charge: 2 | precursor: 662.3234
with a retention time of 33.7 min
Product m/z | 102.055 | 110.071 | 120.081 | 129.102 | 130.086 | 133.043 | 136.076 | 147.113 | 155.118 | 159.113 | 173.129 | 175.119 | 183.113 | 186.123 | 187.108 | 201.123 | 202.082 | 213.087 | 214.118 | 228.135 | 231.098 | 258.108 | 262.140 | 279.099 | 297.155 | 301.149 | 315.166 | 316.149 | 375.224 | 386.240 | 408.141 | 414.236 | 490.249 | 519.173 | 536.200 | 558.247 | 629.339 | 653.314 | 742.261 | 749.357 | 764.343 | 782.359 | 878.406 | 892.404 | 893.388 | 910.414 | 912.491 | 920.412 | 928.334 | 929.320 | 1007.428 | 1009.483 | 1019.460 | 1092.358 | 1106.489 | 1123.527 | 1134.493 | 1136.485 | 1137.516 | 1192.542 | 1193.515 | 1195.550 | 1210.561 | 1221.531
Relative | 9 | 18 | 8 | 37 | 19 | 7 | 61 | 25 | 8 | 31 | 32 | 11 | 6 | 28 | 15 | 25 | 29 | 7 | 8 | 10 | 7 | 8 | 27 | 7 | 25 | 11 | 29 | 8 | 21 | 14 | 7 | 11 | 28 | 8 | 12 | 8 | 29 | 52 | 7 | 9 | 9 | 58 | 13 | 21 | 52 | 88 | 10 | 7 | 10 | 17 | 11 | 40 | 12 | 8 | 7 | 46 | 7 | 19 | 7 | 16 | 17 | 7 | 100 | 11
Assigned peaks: {"y10": 1210.56, "y7": 910.41, "imm Y": 136.08, "y6": 782.36, "y5": 653.31, "y7-NH3": 893.39, "y9": 1123.53, "y8": 1009.48, "y1-H2O": 129.10, "a2": 173.13, "int SN": 202.08, "b3": 315.17, "int NV-CO": 186.12, "y4": 490.25, "y2": 262.14, "y1": 147.11, "b2": 201.12, "b3-H2O": 297.16, "y3": 375.22, "y7-H2O": 892.40, "y1-NH3": 130.09, "y10-H2O": 1192.54, "a4": 386.24, "int QEYD": 536.20, "b4": 414.24, "int SNV": 301.15, "int VQ": 228.14, "y6-H2O": 764.34, "imm E": 102.06, "int QE": 258.11, "int NV": 214.12, "int YD": 279.10, "y9-NH3": 1106.49, "int EYD": 408.14, "b2-H2O": 183.11}
Sequence: ISNVQEYDLDK (very strong)
PTMs: none | Molecular formula: C57H90N14O22 | Monoisotopic mass: 1322.6354 Da

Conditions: Material from Homo sapiens was analysed. Which fragmentation method? HCD.